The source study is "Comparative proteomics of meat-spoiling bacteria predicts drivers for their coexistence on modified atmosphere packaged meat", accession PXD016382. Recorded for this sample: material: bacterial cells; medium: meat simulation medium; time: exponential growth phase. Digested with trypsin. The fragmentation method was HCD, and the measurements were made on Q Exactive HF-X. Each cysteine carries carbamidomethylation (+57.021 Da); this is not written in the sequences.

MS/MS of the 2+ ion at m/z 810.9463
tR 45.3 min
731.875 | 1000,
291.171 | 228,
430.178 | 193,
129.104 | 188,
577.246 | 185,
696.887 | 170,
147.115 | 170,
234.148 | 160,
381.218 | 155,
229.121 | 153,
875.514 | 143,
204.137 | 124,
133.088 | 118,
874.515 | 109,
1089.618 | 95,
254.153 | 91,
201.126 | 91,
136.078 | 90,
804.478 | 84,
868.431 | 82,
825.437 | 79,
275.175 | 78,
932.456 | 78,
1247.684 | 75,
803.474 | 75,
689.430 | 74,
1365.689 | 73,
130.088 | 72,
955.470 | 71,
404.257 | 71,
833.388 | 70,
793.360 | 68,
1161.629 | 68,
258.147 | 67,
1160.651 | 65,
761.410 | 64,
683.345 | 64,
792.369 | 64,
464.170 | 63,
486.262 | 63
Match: VELEN(-17.03)GHAVLATISGK, 65%
Observed mass: 1619.878 Da
Ion assignments: 147.115: y1; 204.137: y2; 291.171: y3; 404.257: y4; 689.430: y7; 696.887: y14(2+); 761.410: y15(2+); 229.121: b2; 833.388: b8; 932.456: b9; 129.104: y1-H2O; 130.088: y1-NH3; 201.126: a2; 258.147: internal ISG